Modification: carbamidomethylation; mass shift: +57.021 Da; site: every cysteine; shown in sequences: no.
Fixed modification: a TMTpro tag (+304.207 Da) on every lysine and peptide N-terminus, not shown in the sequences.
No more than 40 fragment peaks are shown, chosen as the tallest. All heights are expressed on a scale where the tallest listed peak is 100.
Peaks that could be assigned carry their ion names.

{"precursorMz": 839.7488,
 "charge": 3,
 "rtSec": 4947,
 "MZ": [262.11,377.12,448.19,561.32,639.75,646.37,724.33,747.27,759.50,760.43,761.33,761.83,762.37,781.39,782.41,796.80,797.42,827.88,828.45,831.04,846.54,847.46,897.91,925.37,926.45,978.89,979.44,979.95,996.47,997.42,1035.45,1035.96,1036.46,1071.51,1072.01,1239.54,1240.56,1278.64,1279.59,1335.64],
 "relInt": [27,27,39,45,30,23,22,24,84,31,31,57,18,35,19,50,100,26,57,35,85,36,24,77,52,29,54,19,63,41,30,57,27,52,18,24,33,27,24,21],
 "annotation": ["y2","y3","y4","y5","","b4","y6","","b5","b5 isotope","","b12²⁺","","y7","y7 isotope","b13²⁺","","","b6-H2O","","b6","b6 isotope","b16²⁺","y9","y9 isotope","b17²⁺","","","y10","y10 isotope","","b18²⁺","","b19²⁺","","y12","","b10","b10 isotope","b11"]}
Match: GGLNLSPDGYGWASGGYIADSR
Estimated confidence: almost certain
Molecular formula: C105[13C]7H166N28[15N]2O36; Precursor error: -0.4 ppm; Bond coverage: 13 of 21; Protein: Putative secreted protein (KY5_0172, A0A291Q0G6); Position in protein: 167-188; Protein's organism: Streptomyces formicae; Precursor neutral mass: 2516.225 Da; Stretches of unproven order: G1-N4, P7-Y10, S14-G15, S21-R22

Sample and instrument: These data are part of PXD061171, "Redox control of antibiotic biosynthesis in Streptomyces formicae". The sample was prepared from Streptomyces formicae. Sample conditions: material: whole-cell biomass; medium: SFM agar; time: 5 days growth. Cleaved with trypsin. For these measurements the instrument was Orbitrap Eclipse and fragmentation was done by CID. Low-resolution MS/MS; allow 0.5 m/z on fragment masses.